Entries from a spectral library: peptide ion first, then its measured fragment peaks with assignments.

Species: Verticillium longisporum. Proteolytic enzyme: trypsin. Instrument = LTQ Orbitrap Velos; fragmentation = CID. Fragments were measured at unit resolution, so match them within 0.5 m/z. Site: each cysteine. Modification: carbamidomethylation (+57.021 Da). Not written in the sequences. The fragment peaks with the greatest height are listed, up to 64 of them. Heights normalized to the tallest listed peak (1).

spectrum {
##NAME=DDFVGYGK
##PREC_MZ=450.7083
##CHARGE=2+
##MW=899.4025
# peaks
{167.24, 0.023}
{169.14, 0.013}
{185.11, 0.143}
{203.02, 0.076} <a2>
{204.22, 0.107} <y2>
{231.17, 0.293} <b2>
{332.20, 0.020}
{335.86, 0.056} <y6++>
{349.84, 0.018}
{350.45, 0.016}
{356.08, 0.010}
{356.96, 0.015}
{360.07, 0.039} <b3-H2O>
{367.23, 0.064} <y3>
{377.98, 0.260} <b3>
{413.17, 0.031}
{414.37, 0.023}
{415.13, 0.013}
{424.23, 1.000} <y4>
{428.33, 0.011}
{431.27, 0.077}
{432.47, 0.056}
{433.21, 0.036}
{441.56, 0.491} <precursor-H2O++>
{442.27, 0.013}
{459.20, 0.061} <b4-H2O>
{476.39, 0.012}
{477.12, 0.390} <b4>
{516.28, 0.015}
{523.39, 0.603} <y5>
{531.39, 0.014}
{534.30, 0.035} <b5>
{540.58, 0.020}
{584.97, 0.013}
{590.52, 0.014}
{611.43, 0.010}
{670.38, 0.742} <y6>
{679.34, 0.052} <b6-H2O>
{697.33, 0.059} <b6>
{729.55, 0.013}
{730.51, 0.027}
{771.49, 0.042}
{772.49, 0.010}
{795.46, 0.020}
}
Match confidence: 0.99

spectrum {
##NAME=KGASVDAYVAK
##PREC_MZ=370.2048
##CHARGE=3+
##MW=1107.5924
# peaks
{129.12, 0.023}
{136.09, 0.054} <imm. Y>
{147.10, 0.042} <y1>
{159.10, 0.045}
{163.64, 0.021}
{172.11, 0.088}
{187.21, 0.030}
{199.29, 0.028}
{200.31, 0.014}
{208.20, 0.165}
{212.92, 0.037}
{214.11, 0.019}
{215.12, 0.030}
{218.24, 0.262} <y2>
{222.04, 0.076}
{235.12, 0.019}
{240.66, 0.139} <y4++>
{257.05, 0.016}
{276.17, 0.185} <y5++>
{279.60, 0.293} <b6++>
{280.95, 0.014}
{301.36, 0.029}
{306.24, 0.028}
{315.18, 0.193} <b7++>
{316.34, 0.019}
{317.28, 0.872} <y3>
{326.20, 0.135} <b4-H2O>
{333.72, 0.506} <y6++>
{344.34, 0.132} <b4>
{351.51, 0.048}
{353.13, 0.020}
{358.48, 0.029}
{359.99, 0.020}
{361.11, 0.036}
{373.84, 0.201}
{378.40, 0.023}
{382.72, 0.122}
{383.35, 0.017}
{387.58, 1.000}
{388.35, 0.020}
{396.00, 0.024}
{396.71, 0.116} <b8++>
{423.35, 0.038}
{425.22, 0.044}
{432.44, 0.018}
{437.13, 0.254}
{443.33, 0.457} <b5>
{444.44, 0.022} <b5 iso1>
{446.25, 0.080} <b9++>
{447.60, 0.035}
{462.32, 0.017}
{472.64, 0.041}
{480.28, 0.445} <y4>
{481.71, 0.053}
{524.44, 0.035}
{551.39, 0.253} <y5>
{558.40, 0.341} <b6>
{561.46, 0.033}
{629.34, 0.193} <b7>
{630.45, 0.014} <b7 iso1>
{664.30, 0.021}
{666.44, 0.335} <y6>
{774.49, 0.126} <b8-H2O>
{792.50, 0.067} <b8>
}
Match confidence: 0.99

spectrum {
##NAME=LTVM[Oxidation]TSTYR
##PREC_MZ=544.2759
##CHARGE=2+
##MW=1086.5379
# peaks
{175.28, 0.014}
{187.25, 0.016}
{215.24, 0.024} <b2>
{272.16, 0.014}
{273.25, 0.010}
{296.18, 0.039} <b3-H2O>
{338.18, 0.029} <y2>
{386.97, 0.011}
{405.37, 0.012}
{428.28, 0.071} <y7-H2O++>
{437.33, 0.250} <y7++>
{439.27, 0.045} <y3>
{461.19, 0.040} <b4>
{480.55, 0.012}
{487.76, 0.043} <y8++>
{490.08, 0.011}
{503.41, 0.017}
{509.36, 0.012}
{512.25, 0.026}
{516.57, 0.016}
{517.29, 0.026}
{521.54, 0.022}
{525.70, 0.065}
{526.38, 0.211} <y4>
{535.25, 1.000} <precursor-H2O++>
{536.03, 0.039}
{562.27, 0.011}
{627.33, 0.198} <y5>
{710.37, 0.013}
{714.11, 0.011}
{756.45, 0.020}
{772.32, 0.014}
{774.32, 0.232} <y6>
{809.63, 0.012}
{813.31, 0.012}
{814.39, 0.012}
{842.62, 0.014}
{855.28, 0.014}
{856.25, 0.018}
{873.45, 0.214} <y7>
{895.21, 0.014}
{956.33, 0.011}
{974.26, 0.015}
{984.47, 0.053}
}
Match confidence: 0.99

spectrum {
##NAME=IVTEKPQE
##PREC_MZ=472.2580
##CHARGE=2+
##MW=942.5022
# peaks
{185.21, 0.056} <a2>
{213.16, 0.106} <b2>
{229.27, 0.016}
{248.67, 0.014}
{314.26, 0.012}
{366.17, 0.034} <y6++>
{384.13, 0.015}
{401.44, 0.010}
{410.04, 0.011}
{411.19, 0.011}
{412.84, 0.013}
{428.36, 0.011}
{429.27, 0.013}
{436.13, 0.017}
{437.27, 0.022}
{440.81, 0.014}
{442.39, 0.017}
{443.52, 0.015}
{444.48, 0.015}
{445.29, 0.015}
{449.84, 0.025}
{454.13, 0.071}
{455.07, 0.112}
{457.43, 0.012}
{458.35, 0.015}
{460.54, 0.044}
{463.38, 1.000} <precursor-H2O++>
{464.29, 0.019}
{491.74, 0.028}
{496.18, 0.012}
{501.45, 0.020}
{552.34, 0.013}
{558.42, 0.011}
{574.04, 0.010}
{583.62, 0.011}
{592.62, 0.011}
{597.83, 0.010}
{629.59, 0.010}
{630.36, 0.047} <y5>
{715.20, 0.049}
{716.35, 0.015}
{731.44, 0.643} <y6>
{744.29, 0.053}
{796.55, 0.024} <b7>
{831.43, 0.026}
}
Match confidence: 0.90

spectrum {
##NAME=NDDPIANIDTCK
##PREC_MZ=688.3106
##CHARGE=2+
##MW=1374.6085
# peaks
{212.04, 0.033} <b2-H2O>
{212.98, 0.069} <b2-NH3>
{230.17, 0.182} <b2>
{286.21, 0.029}
{310.13, 0.041}
{328.24, 0.031} <b3-NH3>
{345.16, 0.184} <b3>
{408.21, 0.174} <y3>
{428.54, 0.029}
{470.14, 0.038}
{472.88, 0.034}
{516.42, 0.283} <y9++>
{523.31, 0.312} <y4>
{538.20, 0.036} <b5-NH3>
{555.12, 0.146} <b5>
{563.42, 0.052}
{572.49, 0.053}
{573.78, 0.205} <y10++>
{574.99, 0.029}
{601.45, 0.044}
{624.04, 0.038}
{624.85, 0.031}
{625.83, 0.039}
{626.49, 0.284} <b6>
{629.33, 0.079}
{631.25, 0.038}
{636.38, 0.196} <y5>
{644.20, 0.057}
{649.45, 0.033}
{652.02, 0.048}
{652.90, 0.034}
{653.57, 0.035}
{657.48, 0.073}
{661.31, 0.035}
{664.00, 0.039}
{669.33, 0.090}
{670.51, 0.350}
{671.41, 0.163}
{675.37, 0.050}
{676.08, 0.045}
{678.76, 0.127}
{679.58, 0.262} <precursor-H2O++>
{723.30, 0.040} <b7-NH3>
{740.19, 0.041} <b7>
{743.72, 0.039}
{749.95, 0.102}
{750.58, 0.345} <y6>
{804.04, 0.036}
{814.48, 0.041}
{821.43, 0.369} <y7>
{822.37, 0.047} <y7 iso1>
{836.45, 0.129} <b8-NH3>
{853.30, 0.099} <b8>
{909.26, 0.034}
{917.57, 0.029} <y8-NH3>
{923.67, 0.029}
{934.50, 0.083} <y8>
{951.49, 0.030} <b9-NH3>
{968.51, 0.063} <b9>
{1013.28, 0.034}
{1031.46, 1.000} <y9>
{1032.39, 0.139} <y9 iso1>
{1146.58, 0.218} <y10>
{1212.34, 0.033}
}
Match confidence: 0.99